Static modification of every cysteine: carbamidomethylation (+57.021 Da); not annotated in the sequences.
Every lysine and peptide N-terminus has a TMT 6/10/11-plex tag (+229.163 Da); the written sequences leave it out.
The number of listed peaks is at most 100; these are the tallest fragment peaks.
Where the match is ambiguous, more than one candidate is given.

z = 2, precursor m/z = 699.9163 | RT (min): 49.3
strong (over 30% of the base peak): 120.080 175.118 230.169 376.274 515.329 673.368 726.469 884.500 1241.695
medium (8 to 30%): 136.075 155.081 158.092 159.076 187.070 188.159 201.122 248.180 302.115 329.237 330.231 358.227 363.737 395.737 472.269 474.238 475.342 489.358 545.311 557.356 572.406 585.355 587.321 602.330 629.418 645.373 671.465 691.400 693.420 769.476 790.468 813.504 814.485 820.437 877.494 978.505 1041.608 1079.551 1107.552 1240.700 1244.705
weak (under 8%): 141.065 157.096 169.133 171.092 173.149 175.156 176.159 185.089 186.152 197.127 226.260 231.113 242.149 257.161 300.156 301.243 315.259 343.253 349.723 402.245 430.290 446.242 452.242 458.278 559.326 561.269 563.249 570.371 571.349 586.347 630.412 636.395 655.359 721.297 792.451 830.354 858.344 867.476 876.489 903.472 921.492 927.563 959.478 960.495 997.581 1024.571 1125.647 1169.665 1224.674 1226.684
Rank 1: QNLLADIQVR
Certainty: 99%
Monoisotopic mass: 1397.8194 Da | Mass error: -0.9 ppm | Backbone bonds with an ion: 8 of 9 | Protein match: Structure-specific endonuclease subunit EME1 (EME1, Q96AY2) | Species: Homo sapiens | Observed mass: 1397.818 Da | Residues the ladder does not order: L4-A5
Labelled peaks:
- 230.169: cleaved tag
- 515.329: y4
- 884.500: b6
- 175.118: y1
- 472.269: b2
- 585.355: b3
- 358.227: b1
- 1041.608: y9
- 814.485: y7
- 330.231: a1
- 158.092: y1-NH3
- 557.356: a3
- 769.476: b5
- 691.400: precursor-NH3²⁺
- 1125.647: b8
- 927.563: y8
- 997.581: b7
- 257.161: y2-NH3
- 300.156: int. LAD
- 402.245: y3
- 867.476: b6-NH3
- 1024.571: y9-NH3

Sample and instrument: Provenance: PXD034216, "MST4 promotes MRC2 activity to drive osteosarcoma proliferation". The sample analysed here came from Homo sapiens. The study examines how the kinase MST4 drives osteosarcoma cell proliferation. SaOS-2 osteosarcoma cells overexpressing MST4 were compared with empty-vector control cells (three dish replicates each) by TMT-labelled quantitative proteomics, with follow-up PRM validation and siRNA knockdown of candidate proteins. The proteins were cleaved with trypsin. Instrument: Orbitrap Fusion; fragmentation: HCD.